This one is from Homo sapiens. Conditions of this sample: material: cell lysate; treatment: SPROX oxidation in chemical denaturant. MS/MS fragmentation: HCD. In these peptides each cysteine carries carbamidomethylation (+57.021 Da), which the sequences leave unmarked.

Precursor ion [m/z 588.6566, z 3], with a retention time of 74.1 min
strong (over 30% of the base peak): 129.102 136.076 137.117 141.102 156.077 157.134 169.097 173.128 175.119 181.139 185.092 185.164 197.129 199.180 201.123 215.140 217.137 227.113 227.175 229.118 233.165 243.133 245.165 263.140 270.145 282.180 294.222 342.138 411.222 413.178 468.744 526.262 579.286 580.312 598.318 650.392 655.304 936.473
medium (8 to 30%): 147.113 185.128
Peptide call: ISSIQSIVPALEIAN[Deamidated]AH
Est. probability: 99%
Chemical formula: C78H130N20O26
Matched intensity: 39%
Cleavages seen: 8 of 16
Neutral mass: 1762.948 Da
Residues the ladder does not order: I1-S2, S3-V8, P9-L11
Annotated peaks:
156.077 → y1
173.128 → a2
201.123 → b2
227.113 → y2
270.145 → b3-H2O
282.180 → internal PAL
342.138 → y3
411.222 → internal PALE
413.178 → y4
468.744 → y9++
526.262 → y5
598.318 → b6-H2O
655.304 → y6
936.473 → y9